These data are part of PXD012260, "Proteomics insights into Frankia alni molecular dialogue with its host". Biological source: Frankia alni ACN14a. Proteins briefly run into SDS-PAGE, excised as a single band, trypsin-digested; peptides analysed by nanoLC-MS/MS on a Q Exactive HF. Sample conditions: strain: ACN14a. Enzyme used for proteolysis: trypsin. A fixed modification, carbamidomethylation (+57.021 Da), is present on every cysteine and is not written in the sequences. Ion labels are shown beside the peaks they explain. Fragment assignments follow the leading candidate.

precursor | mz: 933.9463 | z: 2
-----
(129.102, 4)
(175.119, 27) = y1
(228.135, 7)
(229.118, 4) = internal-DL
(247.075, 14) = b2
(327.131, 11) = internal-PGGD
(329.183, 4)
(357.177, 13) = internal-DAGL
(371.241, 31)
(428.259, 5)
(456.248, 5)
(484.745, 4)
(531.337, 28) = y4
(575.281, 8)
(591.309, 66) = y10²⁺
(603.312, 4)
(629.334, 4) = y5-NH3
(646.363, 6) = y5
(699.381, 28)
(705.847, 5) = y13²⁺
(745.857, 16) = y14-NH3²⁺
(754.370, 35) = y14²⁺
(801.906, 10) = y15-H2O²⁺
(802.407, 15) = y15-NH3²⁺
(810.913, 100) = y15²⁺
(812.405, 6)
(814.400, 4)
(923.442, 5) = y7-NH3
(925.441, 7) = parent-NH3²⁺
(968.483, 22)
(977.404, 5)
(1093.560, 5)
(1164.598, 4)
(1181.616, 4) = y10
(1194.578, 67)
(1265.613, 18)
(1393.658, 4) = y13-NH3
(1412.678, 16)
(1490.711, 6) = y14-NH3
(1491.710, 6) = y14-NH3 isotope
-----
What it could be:
1) MDLPGGDAGLMYDSLRR: fairly high
Bond coverage: 7 of 16; Protein match: Metallo-beta-lactamase domain-containing protein (FRAAL1967, Q0RPB6); Location: 172-188; Precursor neutral mass: 1865.878 Da; Residues whose order the peaks leave open: M1-D2, G5-D7, A8-Y12, S14-R16